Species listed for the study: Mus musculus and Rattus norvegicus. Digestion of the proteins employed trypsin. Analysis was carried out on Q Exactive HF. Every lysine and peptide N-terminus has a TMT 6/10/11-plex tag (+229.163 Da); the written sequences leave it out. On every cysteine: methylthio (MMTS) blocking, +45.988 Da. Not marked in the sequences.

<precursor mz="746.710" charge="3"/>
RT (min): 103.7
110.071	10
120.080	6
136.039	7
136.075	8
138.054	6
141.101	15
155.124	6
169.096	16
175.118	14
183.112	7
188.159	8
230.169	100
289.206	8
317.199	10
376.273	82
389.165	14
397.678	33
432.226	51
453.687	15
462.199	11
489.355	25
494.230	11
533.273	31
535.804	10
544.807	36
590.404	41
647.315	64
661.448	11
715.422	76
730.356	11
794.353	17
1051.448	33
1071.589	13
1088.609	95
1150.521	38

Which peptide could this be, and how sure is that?
* SDTNM[Oxidation]EQVPATNDTIK | 99%

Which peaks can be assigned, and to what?
y1: 376.273
y2: 489.355
y3: 590.404
y8: 1088.609
y8^2+: 544.807
b1: 317.199
b2: 432.226
b3: 533.273
b4: 647.315
b5: 794.353
b7: 1051.448
b8: 1150.521
y8-NH3: 1071.589
y8-H2O^2+: 535.804
b5-CH4SO: 730.356
a1: 289.206
int. PA-CO: 141.101
int. PA: 169.096
intact tag: 230.169

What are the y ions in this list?
y1, y2, y3 and y8.

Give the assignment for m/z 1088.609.
The m/z 1088.609 peak is y8, meaning the last 8 residues (PATNDTIK), charge 1+.

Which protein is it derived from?
Mitogen-activated protein kinase kinase kinase 7 (Map3k7, Q62073, Mus musculus), residues 331 to 346 (other genes whose proteins hold it: 2).

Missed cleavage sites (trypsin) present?
Zero.